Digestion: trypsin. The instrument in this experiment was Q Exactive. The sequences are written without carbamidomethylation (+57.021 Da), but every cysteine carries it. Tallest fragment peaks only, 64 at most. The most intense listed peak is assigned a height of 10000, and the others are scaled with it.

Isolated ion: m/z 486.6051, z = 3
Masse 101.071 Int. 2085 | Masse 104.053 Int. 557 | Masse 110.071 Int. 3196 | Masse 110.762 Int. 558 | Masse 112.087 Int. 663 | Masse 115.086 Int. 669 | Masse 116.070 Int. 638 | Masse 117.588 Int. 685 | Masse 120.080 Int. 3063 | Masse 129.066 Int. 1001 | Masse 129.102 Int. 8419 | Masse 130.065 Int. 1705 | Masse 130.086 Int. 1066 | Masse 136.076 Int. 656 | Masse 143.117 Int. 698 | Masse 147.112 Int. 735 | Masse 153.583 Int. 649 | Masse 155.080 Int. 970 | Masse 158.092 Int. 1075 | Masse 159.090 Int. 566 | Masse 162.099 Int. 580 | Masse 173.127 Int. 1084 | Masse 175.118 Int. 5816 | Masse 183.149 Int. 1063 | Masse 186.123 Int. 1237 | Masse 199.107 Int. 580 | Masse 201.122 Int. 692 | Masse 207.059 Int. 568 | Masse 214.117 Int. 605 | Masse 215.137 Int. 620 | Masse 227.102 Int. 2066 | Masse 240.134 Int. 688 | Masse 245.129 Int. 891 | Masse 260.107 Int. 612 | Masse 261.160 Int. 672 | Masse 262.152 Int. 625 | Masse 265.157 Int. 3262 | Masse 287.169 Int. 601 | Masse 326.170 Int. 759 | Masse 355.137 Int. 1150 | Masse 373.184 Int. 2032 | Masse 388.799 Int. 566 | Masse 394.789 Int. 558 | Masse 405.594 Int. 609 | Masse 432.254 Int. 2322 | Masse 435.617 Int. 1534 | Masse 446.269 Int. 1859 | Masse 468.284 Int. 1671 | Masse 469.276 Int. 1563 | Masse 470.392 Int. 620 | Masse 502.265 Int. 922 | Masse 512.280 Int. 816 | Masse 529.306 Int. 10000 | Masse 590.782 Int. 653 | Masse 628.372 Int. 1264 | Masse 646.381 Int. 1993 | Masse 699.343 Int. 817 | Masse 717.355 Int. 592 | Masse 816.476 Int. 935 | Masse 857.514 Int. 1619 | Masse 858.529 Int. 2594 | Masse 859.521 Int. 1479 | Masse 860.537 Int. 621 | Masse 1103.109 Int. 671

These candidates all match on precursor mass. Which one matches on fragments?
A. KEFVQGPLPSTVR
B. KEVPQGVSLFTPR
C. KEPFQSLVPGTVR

The answer is KEPFQSLVPGTVR, option C. Looking at matched b and y ions, we get 1 for A, 1 for B and 7 for C.

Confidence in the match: confident
Identified fragments:
  101.07 Q immonium
  112.09 R-NH3 immonium
  120.08 F immonium
  158.09 y1-NH3
  175.12 y1
  240.13 b2-H2O
  265.16 y5(2+)
  373.18 int. PFQ
  432.25 y4
  502.27 b4
  512.28 y5-NH3
  529.31 y5
  628.37 y6
  699.34 b6-H2O
  717.36 b6